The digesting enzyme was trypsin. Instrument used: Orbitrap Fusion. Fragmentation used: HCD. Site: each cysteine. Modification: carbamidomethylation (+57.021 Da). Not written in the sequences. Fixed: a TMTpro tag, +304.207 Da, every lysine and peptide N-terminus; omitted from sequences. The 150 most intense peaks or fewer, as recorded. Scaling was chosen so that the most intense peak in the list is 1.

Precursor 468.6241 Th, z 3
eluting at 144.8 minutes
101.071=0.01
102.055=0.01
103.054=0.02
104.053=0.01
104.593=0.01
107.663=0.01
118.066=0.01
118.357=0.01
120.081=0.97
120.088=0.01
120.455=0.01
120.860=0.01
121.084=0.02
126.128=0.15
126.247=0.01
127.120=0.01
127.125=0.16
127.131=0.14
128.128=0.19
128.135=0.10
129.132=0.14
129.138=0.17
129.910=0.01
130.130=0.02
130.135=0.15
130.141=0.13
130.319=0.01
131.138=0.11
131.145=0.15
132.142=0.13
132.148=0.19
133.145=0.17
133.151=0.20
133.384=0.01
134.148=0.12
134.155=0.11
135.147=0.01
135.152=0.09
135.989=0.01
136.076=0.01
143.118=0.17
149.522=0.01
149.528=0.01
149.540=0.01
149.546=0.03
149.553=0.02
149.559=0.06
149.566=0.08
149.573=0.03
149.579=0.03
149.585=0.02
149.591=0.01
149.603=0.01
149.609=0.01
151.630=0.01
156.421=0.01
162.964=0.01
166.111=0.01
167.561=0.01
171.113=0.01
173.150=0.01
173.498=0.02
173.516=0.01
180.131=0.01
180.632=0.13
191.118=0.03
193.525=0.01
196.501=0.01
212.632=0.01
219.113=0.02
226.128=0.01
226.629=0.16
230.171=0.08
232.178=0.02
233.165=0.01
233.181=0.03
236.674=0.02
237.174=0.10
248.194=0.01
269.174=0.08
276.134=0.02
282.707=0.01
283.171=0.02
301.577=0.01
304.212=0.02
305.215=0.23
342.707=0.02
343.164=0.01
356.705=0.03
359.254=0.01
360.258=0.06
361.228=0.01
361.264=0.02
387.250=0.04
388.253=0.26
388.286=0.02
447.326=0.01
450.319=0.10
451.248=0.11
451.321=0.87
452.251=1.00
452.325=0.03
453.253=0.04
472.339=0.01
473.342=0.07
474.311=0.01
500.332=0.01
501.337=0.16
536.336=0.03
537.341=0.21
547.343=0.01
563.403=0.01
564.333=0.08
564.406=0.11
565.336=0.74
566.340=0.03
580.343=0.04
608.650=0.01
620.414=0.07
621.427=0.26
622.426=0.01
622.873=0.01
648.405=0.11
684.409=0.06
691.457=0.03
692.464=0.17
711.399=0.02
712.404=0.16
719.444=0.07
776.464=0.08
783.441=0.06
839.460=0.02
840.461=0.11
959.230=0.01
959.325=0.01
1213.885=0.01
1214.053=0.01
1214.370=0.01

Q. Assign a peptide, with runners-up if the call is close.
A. M[+15.9949]IFAGIK
Confidence in the match: very strong, 99%
Other contenders: none in contention

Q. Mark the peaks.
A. y1 = 451.321; y2 = 564.406; y2²⁺ = 282.707; y3 = 621.427; y4 = 692.464; b1 = 452.251; b2 = 565.336; b3 = 712.404; b4 = 783.441; b5 = 840.461; b2-CH4SO = 501.337; b3-CH4SO = 648.405; b4-CH4SO = 719.444; b5-CH4SO = 776.464; a2 = 537.341; a3 = 684.409; int(GI-CO) = 143.118; int(GI) = 171.113; int(FA-CO) = 191.118; int(FA) = 219.113; int(FAG) = 276.134; imm. M = 104.053; imm. F = 120.081; whole tag = 305.215; reporter = 126.128; reporter = 127.120; reporter = 127.125; reporter = 127.131; reporter = 128.128; reporter = 128.135; reporter = 129.132; reporter = 129.138; reporter = 130.130; reporter = 130.135; reporter = 130.141; reporter = 131.138; reporter = 131.145; reporter = 132.142; reporter = 132.148; reporter = 133.145; reporter = 133.151; reporter = 134.148; reporter = 134.155; reporter = 135.147; reporter = 135.152; y1 13C = 452.325; b1 13C = 453.253; b2 13C = 566.340; y3 13C = 622.426

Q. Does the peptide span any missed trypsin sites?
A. Zero.

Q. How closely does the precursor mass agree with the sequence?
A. The error is +0.1 ppm, given a calculated m/z of 468.6241.

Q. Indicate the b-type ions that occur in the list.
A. b1, b2, b3, b4 and b5.

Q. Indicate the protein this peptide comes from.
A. Cytochrome c, testis-specific (Cyct, P00015), residues 81 to 87; the same sequence is also encoded elsewhere (other genes: 3).